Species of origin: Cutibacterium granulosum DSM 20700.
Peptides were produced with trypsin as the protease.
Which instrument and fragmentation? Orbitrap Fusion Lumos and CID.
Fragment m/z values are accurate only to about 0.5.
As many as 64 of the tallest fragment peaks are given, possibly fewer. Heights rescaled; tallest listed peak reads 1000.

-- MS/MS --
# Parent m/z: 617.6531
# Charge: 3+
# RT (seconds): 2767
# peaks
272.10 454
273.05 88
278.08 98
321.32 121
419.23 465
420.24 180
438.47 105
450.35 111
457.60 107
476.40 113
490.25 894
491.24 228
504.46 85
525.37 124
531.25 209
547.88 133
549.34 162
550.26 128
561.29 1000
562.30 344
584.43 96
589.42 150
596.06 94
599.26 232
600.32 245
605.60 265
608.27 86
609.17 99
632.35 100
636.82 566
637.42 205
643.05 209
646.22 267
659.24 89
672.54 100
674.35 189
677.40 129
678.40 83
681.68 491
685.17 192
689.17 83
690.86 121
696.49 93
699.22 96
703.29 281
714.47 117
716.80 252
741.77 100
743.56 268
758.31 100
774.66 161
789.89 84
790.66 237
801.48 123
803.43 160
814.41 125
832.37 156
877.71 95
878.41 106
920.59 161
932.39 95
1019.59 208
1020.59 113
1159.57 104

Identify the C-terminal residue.
Arginine, symbol R.

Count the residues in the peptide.
Residue count: 20.

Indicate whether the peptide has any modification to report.
Yes, list oxidation on M18.

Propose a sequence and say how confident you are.
YGGATVGAATAVGTIAAM[Oxidation]PR (confidence 99%)

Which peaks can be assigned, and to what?
y5 = 561.29 | y4 = 490.25 | b15-H2O(2+) = 636.82 | b16(2+) = 681.68 | y3 = 419.23 | y2 = 272.10 | y5 iso1 = 562.30 | b17(2+) = 716.80 | b18(2+) = 790.66 | y4 iso1 = 491.24 | b6-H2O = 531.25 | b12 = 1019.59 | y6 = 674.35 | y3 iso1 = 420.24 | b6 = 549.34 | y8 = 832.37 | b14(2+) = 589.42 | b8 = 677.40 | y8-H2O = 814.41 | b12 iso1 = 1020.59 | b14-H2O = 1159.57 | b16-H2O(2+) = 672.54 | b3 = 278.08

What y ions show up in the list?
y2, y3, y4, y5, y6 and y8.

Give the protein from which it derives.
Phenylalanine--tRNA ligase beta subunit (pheT, U1GEQ8), residues 416 to 435.

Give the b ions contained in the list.
b3, b6, b8, b12, b14, b16, b17 and b18.